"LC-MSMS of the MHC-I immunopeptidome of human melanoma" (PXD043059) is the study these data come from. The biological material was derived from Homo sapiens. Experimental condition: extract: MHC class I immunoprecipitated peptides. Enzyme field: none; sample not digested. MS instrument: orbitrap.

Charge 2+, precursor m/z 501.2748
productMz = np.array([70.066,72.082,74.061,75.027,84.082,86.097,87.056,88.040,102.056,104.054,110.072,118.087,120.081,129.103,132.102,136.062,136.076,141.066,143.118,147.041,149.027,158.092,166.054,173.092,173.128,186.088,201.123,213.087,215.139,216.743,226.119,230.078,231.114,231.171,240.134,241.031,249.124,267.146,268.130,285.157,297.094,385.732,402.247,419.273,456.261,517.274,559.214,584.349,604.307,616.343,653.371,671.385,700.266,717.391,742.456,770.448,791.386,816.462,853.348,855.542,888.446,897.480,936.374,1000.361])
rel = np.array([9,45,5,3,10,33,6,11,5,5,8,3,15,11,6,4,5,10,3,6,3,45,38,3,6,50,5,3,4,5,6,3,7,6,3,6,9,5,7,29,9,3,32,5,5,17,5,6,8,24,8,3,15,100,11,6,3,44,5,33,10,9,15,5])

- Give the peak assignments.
  72.082 = imm. V; 74.061 = imm. T; 86.097 = imm. L/I; 87.056 = a1; 88.040 = imm. D; 132.102 = y1; 158.092 = a2; 173.128 = internal VT-CO; 186.088 = b2; 201.123 = internal VT; 230.078 = internal DN; 267.146 = b3-H2O; 268.130 = b3-NH3; 285.157 = b3; 402.247 = y3; 517.274 = y4; 616.343 = y5; 717.391 = y6; 816.462 = y7

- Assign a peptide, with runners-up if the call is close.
  * NAVTVDNRL [0.99]

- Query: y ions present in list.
  y1, y3, y4, y5, y6 and y7.